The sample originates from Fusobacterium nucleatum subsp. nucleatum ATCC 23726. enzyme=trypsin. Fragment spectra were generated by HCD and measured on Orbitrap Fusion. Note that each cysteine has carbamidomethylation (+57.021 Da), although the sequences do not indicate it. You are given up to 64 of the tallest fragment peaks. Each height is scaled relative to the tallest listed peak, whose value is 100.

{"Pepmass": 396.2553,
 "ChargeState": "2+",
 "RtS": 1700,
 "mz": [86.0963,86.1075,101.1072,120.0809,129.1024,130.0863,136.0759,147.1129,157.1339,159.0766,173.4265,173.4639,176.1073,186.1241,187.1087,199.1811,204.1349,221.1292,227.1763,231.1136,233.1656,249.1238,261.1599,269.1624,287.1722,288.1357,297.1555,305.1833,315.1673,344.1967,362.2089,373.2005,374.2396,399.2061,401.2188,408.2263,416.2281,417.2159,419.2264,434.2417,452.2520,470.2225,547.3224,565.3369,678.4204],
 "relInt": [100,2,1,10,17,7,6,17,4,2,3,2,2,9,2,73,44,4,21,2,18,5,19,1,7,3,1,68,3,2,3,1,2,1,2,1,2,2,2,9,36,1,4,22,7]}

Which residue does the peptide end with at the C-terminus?
Lysine, i.e. K.

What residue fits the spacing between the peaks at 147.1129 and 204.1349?
The difference is 57.0220, which corresponds to glycine (G), residue mass 57.0215.

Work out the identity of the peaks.
y1 = 147.1129, y2 = 204.1349, y3 = 305.1833, y4 = 452.2520, y5 = 565.3369, y6 = 678.4204, b2 = 227.1763, y1-H2O = 129.1024, y1-NH3 = 130.0863, y2-H2O = 186.1241, y2-NH3 = 187.1087, y3-H2O = 287.1722, y4-H2O = 434.2417, y5-H2O = 547.3224, a2 = 199.1811, int(TG) = 159.0766, int(FT-CO) = 221.1292, int(FT-H2O) = 231.1136, int(IF-CO) = 233.1656, int(FT) = 249.1238, int(IF) = 261.1599, int(IFT-H2O) = 344.1967, int(IFT) = 362.2089, imm(L/I) = 86.0963, imm(K) = 101.1072, imm(F) = 120.0809

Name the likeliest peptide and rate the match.
IIIFTGK (high)